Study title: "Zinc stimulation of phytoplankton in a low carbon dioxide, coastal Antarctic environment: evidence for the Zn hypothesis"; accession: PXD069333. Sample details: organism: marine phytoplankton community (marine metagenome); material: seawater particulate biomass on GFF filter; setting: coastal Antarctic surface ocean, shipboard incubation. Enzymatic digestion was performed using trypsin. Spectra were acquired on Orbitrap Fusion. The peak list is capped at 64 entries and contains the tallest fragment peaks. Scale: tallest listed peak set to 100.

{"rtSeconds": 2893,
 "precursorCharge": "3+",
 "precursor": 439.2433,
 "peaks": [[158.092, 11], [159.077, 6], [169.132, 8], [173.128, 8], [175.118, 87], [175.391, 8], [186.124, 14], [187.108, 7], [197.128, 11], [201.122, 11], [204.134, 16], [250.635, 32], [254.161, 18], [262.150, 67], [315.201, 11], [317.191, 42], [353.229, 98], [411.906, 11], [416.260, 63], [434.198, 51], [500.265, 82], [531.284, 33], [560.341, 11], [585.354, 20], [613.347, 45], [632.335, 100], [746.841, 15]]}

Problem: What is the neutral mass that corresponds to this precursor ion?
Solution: 1314.708 Da, obtained as 3 × (m/z − 1.00728).

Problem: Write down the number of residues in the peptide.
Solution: Peptide length = 12 residues.

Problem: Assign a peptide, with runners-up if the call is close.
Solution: RPVM[Oxidation]IATDVAAR
Reliability: 99%

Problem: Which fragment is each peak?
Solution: 175.118 y1, 317.191 y3, 416.260 y4, 531.284 y5, 632.335 y6, 254.161 b2, 353.229 b3, 500.265 b4, 250.635 b4++, 613.347 b5, 158.092 y1-NH3, 585.354 a5, 169.132 int PV-CO, 197.128 int PV

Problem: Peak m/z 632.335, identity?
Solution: m/z 632.335 represents y6, namely the last 6 residues (TDVAAR), charge 1+.

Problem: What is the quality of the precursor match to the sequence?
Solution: With a calculated m/z of 439.2432, the error comes to +0.2 ppm.

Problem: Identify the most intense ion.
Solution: m/z: 632.335 | Ion: y6 | Description: the last 6 residues (TDVAAR), charge 1+

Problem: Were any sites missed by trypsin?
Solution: No missed cleavages.